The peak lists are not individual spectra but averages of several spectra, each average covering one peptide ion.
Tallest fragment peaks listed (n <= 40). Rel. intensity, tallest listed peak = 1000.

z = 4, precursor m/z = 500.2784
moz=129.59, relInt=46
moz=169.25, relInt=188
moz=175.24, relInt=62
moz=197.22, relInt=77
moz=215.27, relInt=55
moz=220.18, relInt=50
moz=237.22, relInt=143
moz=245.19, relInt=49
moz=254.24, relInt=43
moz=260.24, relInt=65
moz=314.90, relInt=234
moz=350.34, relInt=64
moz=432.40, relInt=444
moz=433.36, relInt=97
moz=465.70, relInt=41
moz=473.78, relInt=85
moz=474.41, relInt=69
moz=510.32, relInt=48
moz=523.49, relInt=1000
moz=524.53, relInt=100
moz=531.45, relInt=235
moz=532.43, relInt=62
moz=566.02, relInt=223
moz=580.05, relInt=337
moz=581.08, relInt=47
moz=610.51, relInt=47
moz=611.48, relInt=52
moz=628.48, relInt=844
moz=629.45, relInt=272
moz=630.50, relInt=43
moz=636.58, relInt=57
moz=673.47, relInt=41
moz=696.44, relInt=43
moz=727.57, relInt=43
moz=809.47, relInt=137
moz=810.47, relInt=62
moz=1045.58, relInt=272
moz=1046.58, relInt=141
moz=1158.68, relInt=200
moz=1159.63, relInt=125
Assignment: VHLWHGAEDLIVPVGLSR
Conf.: firm
Modified residues: none; Monoisotopic mass: 1997.0847 Da; Intensity explained: 77%; Bond coverage: 10 of 17; Residues whose order the peaks leave open: V1-H2, W4-H5, G6-D9, G15-S17
Ion assignments:
175.24: y1
237.22: b2
245.19: y2-NH3
314.90: y6²⁺
350.34: b3
432.40: y4
433.36: y4 M+1
523.49: b9²⁺
531.45: y5
532.43: y5 M+1
580.05: b10²⁺
610.51: y6-H2O
611.48: y6-NH3
628.48: y6
629.45: y6 M+1
636.58: b11²⁺
673.47: b5
727.57: y7
1045.58: b9
1046.58: b9 M+1
1158.68: b10
1159.63: b10 M+1

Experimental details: Species of origin: Zea mays. Fragmentation = HCD. The fragment scans are low resolution (about ±0.5 m/z).